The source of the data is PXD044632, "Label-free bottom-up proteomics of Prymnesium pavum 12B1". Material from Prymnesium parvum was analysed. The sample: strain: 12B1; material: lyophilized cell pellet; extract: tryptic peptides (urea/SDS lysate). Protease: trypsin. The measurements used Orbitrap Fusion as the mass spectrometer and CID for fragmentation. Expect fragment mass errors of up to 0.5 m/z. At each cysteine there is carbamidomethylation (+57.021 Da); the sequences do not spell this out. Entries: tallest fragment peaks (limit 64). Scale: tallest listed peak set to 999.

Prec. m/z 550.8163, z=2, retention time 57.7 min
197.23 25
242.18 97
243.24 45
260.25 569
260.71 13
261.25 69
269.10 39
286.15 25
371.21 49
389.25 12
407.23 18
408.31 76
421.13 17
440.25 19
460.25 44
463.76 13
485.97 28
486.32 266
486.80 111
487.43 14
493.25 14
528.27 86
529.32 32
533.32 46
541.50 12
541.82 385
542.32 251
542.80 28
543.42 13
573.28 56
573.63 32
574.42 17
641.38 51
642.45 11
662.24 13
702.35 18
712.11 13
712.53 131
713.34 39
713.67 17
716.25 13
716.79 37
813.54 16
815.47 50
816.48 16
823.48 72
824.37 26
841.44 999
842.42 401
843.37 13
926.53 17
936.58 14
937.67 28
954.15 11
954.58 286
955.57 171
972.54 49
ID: ERLELAELK
Est. probability: 0.99
Mods: none
Calculated mass: 1099.6237 Da
Intensity explained: 74%
Cleavages seen: 6 of 8
From protein: Light-harvesting complex protein (AB1Y20_000956, A0AB34K6U6)
Location: 172-180
Protein's organism: Prymnesium parvum
Neutral mass: 1099.618 Da
Residues the ladder does not order: L3-E4, L8-K9
Peak assignments:
841.44  b7+
260.25  y2+
842.42  b7+ iso1
541.82  precursor-H2O++
954.58  b8+ or y8-NH3+
486.32  y8++
712.53  b6+
242.18  y2-H2O+
528.27  b4+
408.31  y7++
823.48  b7-H2O+
573.28  y5+
641.38  b5+
815.47  y7+
460.25  y4+
269.10  b2-NH3+
713.34  b6+ iso1
529.32  b4+ iso1
286.15  b2+
816.48  y7+ iso1
389.25  y3+
642.45  b5+ iso1